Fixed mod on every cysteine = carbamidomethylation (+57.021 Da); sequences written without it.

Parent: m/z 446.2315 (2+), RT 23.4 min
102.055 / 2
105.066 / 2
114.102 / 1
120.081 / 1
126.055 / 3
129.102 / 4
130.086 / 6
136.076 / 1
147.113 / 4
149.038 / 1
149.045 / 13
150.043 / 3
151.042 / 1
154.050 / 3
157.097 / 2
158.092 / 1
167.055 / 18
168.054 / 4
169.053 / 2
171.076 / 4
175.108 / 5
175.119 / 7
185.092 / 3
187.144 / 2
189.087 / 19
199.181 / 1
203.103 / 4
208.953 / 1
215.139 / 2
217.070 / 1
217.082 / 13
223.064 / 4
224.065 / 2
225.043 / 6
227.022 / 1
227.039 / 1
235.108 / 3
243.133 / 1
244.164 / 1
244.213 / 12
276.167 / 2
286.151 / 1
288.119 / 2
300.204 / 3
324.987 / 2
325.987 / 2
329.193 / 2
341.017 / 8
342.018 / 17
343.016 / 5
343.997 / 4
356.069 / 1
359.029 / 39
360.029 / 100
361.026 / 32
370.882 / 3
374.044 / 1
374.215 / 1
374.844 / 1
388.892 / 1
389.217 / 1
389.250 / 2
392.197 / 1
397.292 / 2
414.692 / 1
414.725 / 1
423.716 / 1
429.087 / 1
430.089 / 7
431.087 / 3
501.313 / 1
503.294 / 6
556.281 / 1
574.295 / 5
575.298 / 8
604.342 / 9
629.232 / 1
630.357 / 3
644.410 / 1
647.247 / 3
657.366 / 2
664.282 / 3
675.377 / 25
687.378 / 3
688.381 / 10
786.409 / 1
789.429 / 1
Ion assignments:
- 175.119: y1
- 276.167: y2
- 389.250: y3
- 503.294: y4
- 604.342: y5
- 675.377: y6
- 217.082: b2
- 288.119: b3
- 158.092: y1-NH3
- 657.366: y6-H2O
- 786.409: y7-H2O
- 189.087: a2
- 102.055: imm E
Matches:
  SEATNLTR | high, 99%
PTMs: none
Formula: C35H62N12O15
Calculated mass: 890.4458 Da
Precursor error: +3.0 ppm
From protein: Uncharacterized protein (EHI_036600, B1N497)
Protein positions: 164-171
Precursor neutral mass: 890.448 Da
Residues whose order the peaks leave open: S1-E2

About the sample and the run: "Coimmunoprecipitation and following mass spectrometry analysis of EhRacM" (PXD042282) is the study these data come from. Organism of origin: Entamoeba histolytica HM-1:IMSS. Sample details: strain: HM-1:IMSS; material: trophozoites; genotype: empty vector (pEhEx-HA mock); treatment: DSP crosslinking; medium: BIS medium; extract: anti-HA co-immunoprecipitation eluate. Enzymatic digestion was performed using trypsin. Recorded on Orbitrap Fusion Lumos.